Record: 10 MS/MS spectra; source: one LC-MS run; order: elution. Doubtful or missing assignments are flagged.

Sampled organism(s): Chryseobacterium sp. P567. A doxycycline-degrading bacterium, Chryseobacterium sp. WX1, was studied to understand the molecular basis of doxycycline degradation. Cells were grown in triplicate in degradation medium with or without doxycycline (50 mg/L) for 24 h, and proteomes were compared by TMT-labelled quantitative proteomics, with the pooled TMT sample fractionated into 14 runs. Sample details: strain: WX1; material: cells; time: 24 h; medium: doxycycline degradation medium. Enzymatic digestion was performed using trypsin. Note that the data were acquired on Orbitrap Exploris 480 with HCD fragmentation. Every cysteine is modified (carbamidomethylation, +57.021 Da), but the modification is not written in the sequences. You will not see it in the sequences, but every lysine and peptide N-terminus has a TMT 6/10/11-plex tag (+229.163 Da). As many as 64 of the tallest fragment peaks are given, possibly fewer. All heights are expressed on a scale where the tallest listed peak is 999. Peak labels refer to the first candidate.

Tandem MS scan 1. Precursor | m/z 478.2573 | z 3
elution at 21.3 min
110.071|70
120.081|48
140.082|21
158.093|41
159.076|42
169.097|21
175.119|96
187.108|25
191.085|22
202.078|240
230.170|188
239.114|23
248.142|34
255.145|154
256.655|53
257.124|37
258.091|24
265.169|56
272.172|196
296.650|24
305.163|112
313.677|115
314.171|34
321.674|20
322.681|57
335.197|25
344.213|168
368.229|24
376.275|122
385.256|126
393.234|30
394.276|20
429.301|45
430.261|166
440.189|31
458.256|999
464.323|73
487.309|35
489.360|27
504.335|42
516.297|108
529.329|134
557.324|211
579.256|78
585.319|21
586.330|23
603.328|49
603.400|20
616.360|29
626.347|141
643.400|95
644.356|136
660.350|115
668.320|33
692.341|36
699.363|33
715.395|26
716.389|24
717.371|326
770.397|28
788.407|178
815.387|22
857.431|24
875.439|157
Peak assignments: 158.093 y1-NH3; 159.076 internal SA; 169.097 internal VS-H2O; 175.119 y1; 187.108 internal VS; 230.170 cleaved tag; 255.145 y2-NH3; 272.172 y2; 321.674 y6-H2O(2+); 344.213 b1; 368.229 y3-NH3; 385.256 y3; 430.261 a2; 458.256 b2; 516.297 y4; 529.329 a3; 557.324 b3; 585.319 y5-H2O; 603.328 y5; 616.360 a4; 626.347 b4-H2O; 644.356 b4; 660.350 y6; 699.363 y7-H2O; 715.395 b5; 717.371 y7; 770.397 y8-H2O; 788.407 y8; 857.431 y9-H2O; 875.439 y9
Possible identities:
1. NNVSAGGSMLPR via the M+1 peak [almost certain]

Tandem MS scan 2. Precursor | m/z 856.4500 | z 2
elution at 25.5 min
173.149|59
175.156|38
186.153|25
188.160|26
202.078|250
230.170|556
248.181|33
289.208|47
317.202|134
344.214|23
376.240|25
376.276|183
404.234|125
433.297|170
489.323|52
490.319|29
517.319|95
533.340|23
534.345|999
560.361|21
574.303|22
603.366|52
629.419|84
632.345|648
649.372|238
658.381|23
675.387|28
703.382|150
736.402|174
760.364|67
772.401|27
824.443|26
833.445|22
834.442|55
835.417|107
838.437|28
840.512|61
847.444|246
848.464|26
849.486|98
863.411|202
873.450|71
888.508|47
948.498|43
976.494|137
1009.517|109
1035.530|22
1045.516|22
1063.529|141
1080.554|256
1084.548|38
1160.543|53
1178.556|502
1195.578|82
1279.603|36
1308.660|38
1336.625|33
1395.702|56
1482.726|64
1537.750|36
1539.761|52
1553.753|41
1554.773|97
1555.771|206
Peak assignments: 230.170 cleaved tag; 289.208 a1; 317.202 b1; 376.240 a2; 376.276 y1; 404.234 b2; 433.297 y2; 489.323 a3; 517.319 b3; 534.345 y3; 632.345 b4; 649.372 y4; 675.387 a5; 703.382 b5; 736.402 y5; 835.417 a6; 847.444 precursor-H2O(2+); 849.486 y6; 863.411 b6; 948.498 a7; 976.494 b7; 1009.517 y7; 1035.530 a8; 1045.516 b8-H2O; 1063.529 b8; 1080.554 y8; 1160.543 b9-H2O; 1178.556 b9; 1195.578 y9; 1279.603 b10; 1308.660 y10; 1336.625 b11; 1395.702 y11
Possible identities:
1. SSLDACLSN[Deamidated]TGK [almost certain]

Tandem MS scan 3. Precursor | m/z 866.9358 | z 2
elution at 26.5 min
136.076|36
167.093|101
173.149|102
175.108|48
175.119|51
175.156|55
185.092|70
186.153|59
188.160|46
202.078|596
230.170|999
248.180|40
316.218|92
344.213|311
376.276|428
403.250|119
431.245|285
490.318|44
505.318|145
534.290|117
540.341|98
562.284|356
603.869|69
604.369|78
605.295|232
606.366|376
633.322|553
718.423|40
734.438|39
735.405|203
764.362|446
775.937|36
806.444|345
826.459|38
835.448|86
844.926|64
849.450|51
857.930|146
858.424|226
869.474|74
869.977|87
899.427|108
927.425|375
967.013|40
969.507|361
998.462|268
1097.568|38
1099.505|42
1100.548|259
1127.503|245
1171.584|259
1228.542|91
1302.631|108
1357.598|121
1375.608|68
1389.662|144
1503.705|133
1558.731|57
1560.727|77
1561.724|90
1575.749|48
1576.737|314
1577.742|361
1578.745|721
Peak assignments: 136.076 Y immonium; 230.170 cleaved tag; 316.218 a1; 344.213 b1; 376.276 y1; 403.250 a2; 431.245 b2; 505.318 y2; 534.290 a3; 562.284 b3; 606.366 y3; 633.322 b4; 735.405 y4; 764.362 b5; 806.444 y5; 857.930 precursor-H2O(2+); 858.424 precursor-NH3(2+); 899.427 a6; 927.425 b6; 969.507 y6; 998.462 b7; 1099.505 a8; 1100.548 y7; 1127.503 b8; 1171.584 y8; 1228.542 b9; 1302.631 y9; 1357.598 b10; 1389.662 y10
Possible identities:
1. NSMAMYAETEK [almost certain]

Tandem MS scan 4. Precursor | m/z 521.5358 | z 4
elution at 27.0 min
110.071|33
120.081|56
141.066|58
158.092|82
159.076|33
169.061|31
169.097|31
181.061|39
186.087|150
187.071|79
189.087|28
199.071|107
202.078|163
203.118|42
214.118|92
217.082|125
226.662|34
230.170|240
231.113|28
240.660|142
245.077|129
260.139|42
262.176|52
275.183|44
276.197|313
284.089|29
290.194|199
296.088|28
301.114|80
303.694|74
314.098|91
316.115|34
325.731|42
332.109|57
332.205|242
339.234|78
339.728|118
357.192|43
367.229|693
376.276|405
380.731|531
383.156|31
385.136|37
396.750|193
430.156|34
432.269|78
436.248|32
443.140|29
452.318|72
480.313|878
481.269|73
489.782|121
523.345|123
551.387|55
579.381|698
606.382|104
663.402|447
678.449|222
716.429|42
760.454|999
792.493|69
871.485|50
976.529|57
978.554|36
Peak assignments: 110.071 H immonium; 120.081 F immonium; 141.066 internal GT[Dehydrated]; 158.092 internal NA-CO; 159.076 internal AD-CO; 186.087 internal NA; 187.071 internal AD; 189.087 internal ES-CO; 199.071 internal ES-H2O; 203.118 internal T[Dehydrated]F-CO; 214.118 internal VN; 217.082 internal ES; 230.170 cleaved tag; 231.113 internal T[Dehydrated]F; 240.660 b2(2+); 245.077 internal DE; 262.176 y2(2+); 290.194 b3(2+); 301.114 internal NAD; 303.694 y3(2+); 314.098 internal DES-H2O; 316.115 internal ADE; 332.109 internal DES; 332.205 y4(2+); 339.234 a1; 339.728 b4(2+); 367.229 b1; 376.276 y1; 380.731 y5(2+); 396.750 b5(2+); 430.156 internal NADE; 432.269 b6(2+); 436.248 y6-H2O(2+); 452.318 a2; 480.313 b2; 481.269 b7-NH3(2+); 489.782 b7(2+); 523.345 y2; 551.387 a3; 579.381 b3; 606.382 y3; 663.402 y4; 678.449 b4; 760.454 y5; 792.493 b5; 871.485 y6-H2O; 976.529 y7; 978.554 b7
Possible identities:
1. HLVVNADESEPGT[Dehydrated]FK [highly likely]

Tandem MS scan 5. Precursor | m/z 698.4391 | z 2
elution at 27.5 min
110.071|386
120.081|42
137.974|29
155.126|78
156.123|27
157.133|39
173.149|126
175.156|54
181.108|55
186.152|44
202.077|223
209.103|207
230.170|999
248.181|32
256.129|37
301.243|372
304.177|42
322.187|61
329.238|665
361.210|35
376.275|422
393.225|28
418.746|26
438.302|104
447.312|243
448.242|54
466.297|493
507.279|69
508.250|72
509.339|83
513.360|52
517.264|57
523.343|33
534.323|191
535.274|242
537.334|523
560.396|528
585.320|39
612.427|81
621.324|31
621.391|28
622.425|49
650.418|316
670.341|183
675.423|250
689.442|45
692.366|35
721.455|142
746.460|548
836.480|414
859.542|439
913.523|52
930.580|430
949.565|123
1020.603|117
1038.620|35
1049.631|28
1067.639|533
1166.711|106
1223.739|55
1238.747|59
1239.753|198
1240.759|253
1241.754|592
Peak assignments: 110.071 H immonium; 181.108 internal HA-CO; 209.103 internal HA; 230.170 cleaved tag; 301.243 a1; 322.187 internal HAI; 329.238 b1; 376.275 y1; 393.225 internal HAIA; 418.746 b6(2+); 438.302 a2; 447.312 y2; 466.297 b2; 509.339 a3; 534.323 y8(2+); 537.334 b3; 560.396 y3; 622.425 a4; 650.418 b4; 675.423 y4; 721.455 b5; 746.460 y5; 836.480 b6; 859.542 y6; 930.580 y7; 949.565 b7; 1020.603 b8; 1049.631 y8-H2O; 1067.639 y8
Possible identities:
1. VHAIADLAK [almost certain]

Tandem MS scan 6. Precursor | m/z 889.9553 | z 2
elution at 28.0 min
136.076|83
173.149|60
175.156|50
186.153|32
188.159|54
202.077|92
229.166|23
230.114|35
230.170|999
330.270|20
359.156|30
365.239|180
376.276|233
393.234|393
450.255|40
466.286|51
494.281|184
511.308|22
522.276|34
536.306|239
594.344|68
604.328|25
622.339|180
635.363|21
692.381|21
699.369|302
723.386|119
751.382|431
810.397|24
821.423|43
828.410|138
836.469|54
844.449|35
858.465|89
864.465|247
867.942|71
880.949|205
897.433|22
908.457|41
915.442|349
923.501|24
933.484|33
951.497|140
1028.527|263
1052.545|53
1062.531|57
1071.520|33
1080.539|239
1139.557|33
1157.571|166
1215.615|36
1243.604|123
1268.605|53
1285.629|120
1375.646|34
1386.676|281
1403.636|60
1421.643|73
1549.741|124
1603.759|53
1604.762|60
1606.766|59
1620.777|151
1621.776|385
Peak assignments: 136.076 Y immonium; 230.170 cleaved tag; 365.239 a1; 376.276 y1; 393.234 b1; 536.306 y2; 699.369 y3; 810.397 y4-H2O; 828.410 y4; 880.949 precursor-NH3(2+); 897.433 y5-H2O; 915.442 y5; 1028.527 y6; 1139.557 y7-H2O; 1157.571 y7; 1268.605 y8-H2O
Possible identities:
1. YVEELSEYCK via the M+1 peak [almost certain]

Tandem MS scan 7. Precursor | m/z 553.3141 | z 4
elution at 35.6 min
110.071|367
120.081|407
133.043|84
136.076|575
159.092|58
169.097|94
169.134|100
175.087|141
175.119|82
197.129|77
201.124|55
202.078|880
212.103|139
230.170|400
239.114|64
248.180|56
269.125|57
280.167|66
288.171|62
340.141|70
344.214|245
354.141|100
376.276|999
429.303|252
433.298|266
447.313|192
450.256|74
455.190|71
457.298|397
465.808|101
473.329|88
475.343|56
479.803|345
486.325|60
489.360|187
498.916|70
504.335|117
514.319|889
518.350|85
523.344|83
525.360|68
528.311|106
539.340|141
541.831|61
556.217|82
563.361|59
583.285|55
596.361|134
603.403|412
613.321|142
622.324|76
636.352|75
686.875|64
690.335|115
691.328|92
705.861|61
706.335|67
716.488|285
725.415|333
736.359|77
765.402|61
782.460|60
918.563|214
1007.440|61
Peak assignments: 110.071 H immonium; 159.092 W immonium; 212.103 internal PN; 230.170 cleaved tag; 239.114 internal TH; 269.125 internal GPN; 340.141 internal HW[Oxidation]; 344.214 b2; 354.141 internal DTH; 376.276 y1; 429.303 a3; 455.190 internal TDTH; 457.298 b3; 486.325 a4; 489.360 y2; 514.319 b4; 528.311 y6(2+); 556.217 internal DTHW[Oxidation]; 603.403 y3; 636.352 y8(2+); 686.875 y9(2+); 716.488 y4; 725.415 b6; 918.563 y5
Possible identities:
1. GGIGPNLTDTHW[Oxidation]INIK [more likely than not]

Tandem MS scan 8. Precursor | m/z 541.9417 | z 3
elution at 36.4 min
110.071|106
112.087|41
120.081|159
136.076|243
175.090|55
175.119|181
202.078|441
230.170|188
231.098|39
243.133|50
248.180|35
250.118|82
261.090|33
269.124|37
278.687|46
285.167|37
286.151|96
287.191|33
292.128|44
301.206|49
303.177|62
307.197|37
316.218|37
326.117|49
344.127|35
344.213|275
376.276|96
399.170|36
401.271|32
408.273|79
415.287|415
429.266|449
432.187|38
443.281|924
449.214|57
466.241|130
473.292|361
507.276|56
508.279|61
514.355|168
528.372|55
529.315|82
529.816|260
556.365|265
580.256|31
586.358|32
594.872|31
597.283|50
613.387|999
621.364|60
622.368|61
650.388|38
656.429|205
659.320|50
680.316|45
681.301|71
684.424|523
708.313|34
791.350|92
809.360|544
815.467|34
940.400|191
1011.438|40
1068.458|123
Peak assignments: 112.087 R-NH3 immonium; 136.076 Y immonium; 175.119 y1; 230.170 cleaved tag; 261.090 internal ME; 285.167 y2-H2O; 286.151 y2-NH3; 287.191 b1; 292.128 internal YQ; 303.177 y2; 316.218 a2; 326.117 internal MET[Dehydrated]-H2O; 344.127 internal MET[Dehydrated]; 344.213 b2; 415.287 a3; 443.281 b3; 449.214 y3-NH3; 466.241 y3; 528.372 a4; 556.365 b4; 580.256 y4-NH3; 597.283 y4; 613.387 b5; 656.429 a6; 680.316 y5; 684.424 b6; 791.350 y6-H2O; 809.360 y6; 815.467 b7; 940.400 y7; 1011.438 y8; 1068.458 y9
Possible identities:
1. GGVLGAMET[Dehydrated]MYQR [about even]
2. GGVLGAME[Dehydrated]TMYQR [less likely]

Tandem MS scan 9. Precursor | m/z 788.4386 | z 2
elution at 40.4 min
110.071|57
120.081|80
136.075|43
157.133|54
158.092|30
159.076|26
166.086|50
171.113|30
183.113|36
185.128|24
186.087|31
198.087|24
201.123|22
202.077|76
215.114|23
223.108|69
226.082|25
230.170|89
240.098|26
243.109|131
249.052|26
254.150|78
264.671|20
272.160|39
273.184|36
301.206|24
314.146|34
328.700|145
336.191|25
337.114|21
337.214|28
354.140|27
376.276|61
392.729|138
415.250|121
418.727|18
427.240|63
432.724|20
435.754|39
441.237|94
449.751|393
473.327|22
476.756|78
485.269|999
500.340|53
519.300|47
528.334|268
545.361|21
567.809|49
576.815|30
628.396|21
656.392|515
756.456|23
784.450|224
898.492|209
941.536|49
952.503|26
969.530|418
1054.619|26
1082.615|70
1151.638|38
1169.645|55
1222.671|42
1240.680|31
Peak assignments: 120.081 F immonium; 157.133 internal AI-CO; 158.092 internal NA-CO; 159.076 internal SA; 166.086 y1; 171.113 internal IG; 183.113 internal IS-H2O; 185.128 internal AI; 186.087 internal NA; 201.123 internal IS; 215.114 internal QN-CO; 223.108 y2; 230.170 cleaved tag; 243.109 internal QN; 254.150 internal AIS-H2O; 272.160 internal AIS; 301.206 b1; 314.146 internal QNA; 336.191 y3; 415.250 b2; 500.340 a3; 528.334 b3; 628.396 a4; 656.392 b4; 756.456 a5; 784.450 b5; 898.492 b6; 941.536 a7; 952.503 b7-NH3; 969.530 b7; 1054.619 a8; 1082.615 b8; 1151.638 b9-H2O; 1169.645 b9; 1222.671 b10-H2O; 1240.680 b10
Possible identities:
1. ANIQQNAISAIGF [almost certain]

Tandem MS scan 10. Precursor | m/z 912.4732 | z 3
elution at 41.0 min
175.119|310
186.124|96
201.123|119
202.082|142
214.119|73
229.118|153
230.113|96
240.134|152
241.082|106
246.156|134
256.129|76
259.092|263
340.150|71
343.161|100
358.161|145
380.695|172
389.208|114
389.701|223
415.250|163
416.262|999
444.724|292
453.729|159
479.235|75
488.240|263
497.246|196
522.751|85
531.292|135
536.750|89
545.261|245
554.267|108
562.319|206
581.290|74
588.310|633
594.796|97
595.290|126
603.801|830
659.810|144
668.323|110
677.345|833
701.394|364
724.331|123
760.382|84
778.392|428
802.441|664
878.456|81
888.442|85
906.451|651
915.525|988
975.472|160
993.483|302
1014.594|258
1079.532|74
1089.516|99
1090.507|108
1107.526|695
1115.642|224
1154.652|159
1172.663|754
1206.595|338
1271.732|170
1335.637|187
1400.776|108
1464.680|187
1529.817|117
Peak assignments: 175.119 y1; 186.124 internal NV-CO; 201.123 internal TV; 202.082 internal SN; 214.119 internal NV; 229.118 internal VE; 230.113 internal TQ; 241.082 internal EE-H2O; 246.156 y2; 259.092 internal EE; 340.150 internal VEE-H2O; 343.161 internal NVE; 358.161 internal VEE; 415.250 b2; 416.262 y4; 531.292 y5; 562.319 b3; 588.310 y6; 677.345 b4; 701.394 y7; 760.382 b5-H2O; 778.392 b5; 802.441 y8; 878.456 a6; 888.442 b6-H2O; 906.451 b6; 915.525 y9; 975.472 b7-H2O; 993.483 b7; 1014.594 y10; 1079.532 a8; 1089.516 b8-H2O; 1090.507 b8-NH3; 1107.526 b8; 1115.642 y11; 1154.652 y12-H2O; 1172.663 y12; 1206.595 b9; 1271.732 y13; 1335.637 b10; 1400.776 y14; 1464.680 b11; 1529.817 y15
Possible identities:
1. ANFDTQSNVEEVGTVLTIGDGIAR [almost certain]